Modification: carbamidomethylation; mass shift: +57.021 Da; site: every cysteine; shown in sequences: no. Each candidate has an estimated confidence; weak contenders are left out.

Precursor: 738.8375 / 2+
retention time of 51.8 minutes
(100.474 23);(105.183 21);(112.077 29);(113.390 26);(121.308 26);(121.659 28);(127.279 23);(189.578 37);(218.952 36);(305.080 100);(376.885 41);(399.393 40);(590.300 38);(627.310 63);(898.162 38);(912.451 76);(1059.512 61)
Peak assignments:
b(2)	305.08
y(5)	627.31
y(8)	912.45
y(9)	1059.51
Putative IDs:
#1 (+42.01)-M(+15.99)DLFGDLPEPER | 90%
Modified residues: acetylation on the N-terminus and oxidation on M1
Elemental formula: C64H97N15O23S
Matched intensity: 42%
Taxon: Homo sapiens
Precursor neutral mass: 1475.660 Da

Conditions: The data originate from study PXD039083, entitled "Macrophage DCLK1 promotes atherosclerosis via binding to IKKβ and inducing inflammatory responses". Material from Homo sapiens was analysed. Sample details: strain: HEK293T; material: cell lysate immunoprecipitate; genotype: Flag-DCLK1 overexpression; extract: co-immunoprecipitation. Digestion was done with trypsin. Instrument and fragmentation method: Q Exactive Plus, HCD.